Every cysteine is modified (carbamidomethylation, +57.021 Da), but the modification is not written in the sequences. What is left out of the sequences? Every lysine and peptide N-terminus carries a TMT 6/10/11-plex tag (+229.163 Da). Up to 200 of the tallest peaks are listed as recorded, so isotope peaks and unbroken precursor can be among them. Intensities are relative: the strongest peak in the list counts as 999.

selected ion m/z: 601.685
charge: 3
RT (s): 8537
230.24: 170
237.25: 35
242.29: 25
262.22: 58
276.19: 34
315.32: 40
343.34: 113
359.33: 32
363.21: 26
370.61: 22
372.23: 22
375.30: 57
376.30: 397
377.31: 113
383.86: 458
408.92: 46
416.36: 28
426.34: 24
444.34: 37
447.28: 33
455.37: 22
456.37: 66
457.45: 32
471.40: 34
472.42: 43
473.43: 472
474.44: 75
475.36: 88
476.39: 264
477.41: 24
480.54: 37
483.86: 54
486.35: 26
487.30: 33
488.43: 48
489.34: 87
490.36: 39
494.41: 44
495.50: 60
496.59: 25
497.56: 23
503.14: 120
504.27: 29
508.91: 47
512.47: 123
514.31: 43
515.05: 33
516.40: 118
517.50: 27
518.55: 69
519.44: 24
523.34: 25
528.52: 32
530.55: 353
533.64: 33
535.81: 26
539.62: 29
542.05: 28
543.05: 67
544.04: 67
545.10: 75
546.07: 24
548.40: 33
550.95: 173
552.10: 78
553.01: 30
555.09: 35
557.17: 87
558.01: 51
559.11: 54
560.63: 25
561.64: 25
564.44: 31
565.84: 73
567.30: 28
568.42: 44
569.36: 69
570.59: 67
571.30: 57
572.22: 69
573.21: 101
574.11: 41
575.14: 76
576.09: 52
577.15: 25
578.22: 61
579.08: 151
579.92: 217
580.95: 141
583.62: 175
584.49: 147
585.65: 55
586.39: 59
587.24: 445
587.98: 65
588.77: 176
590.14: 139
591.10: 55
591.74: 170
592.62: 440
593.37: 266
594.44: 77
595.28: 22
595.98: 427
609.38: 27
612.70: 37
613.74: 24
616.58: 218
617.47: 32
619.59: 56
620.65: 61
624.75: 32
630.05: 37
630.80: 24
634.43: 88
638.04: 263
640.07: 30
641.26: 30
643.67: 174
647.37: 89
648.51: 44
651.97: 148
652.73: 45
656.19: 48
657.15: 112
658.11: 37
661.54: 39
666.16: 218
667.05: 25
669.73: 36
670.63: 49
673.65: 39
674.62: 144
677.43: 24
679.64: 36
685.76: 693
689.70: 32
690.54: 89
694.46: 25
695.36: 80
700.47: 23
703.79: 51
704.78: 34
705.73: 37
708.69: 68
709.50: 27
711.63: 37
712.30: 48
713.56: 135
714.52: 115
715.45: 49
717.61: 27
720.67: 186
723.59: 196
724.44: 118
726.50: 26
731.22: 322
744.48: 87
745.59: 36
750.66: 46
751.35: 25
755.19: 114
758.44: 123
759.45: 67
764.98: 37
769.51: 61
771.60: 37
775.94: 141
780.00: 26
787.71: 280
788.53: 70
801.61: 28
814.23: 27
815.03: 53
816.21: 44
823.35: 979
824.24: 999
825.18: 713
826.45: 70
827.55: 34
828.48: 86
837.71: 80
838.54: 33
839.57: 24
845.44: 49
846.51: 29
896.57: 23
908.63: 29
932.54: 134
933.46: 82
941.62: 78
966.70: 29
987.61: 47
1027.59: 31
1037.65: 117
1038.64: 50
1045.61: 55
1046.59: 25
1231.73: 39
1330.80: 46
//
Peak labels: no ion series assigned
Proposed peptides: not identified
Observed mass: 1802.033 Da

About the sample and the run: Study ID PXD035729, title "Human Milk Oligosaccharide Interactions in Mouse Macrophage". Material from Mus musculus was analysed. Recorded for this sample: strain: RAW 264.7; material: macrophage cells; extract: streptavidin enrichment of probe-crosslinked proteins. Cleavage enzyme: trypsin. Fragmentation mode: CID. Expect fragment mass errors of up to 0.5 m/z.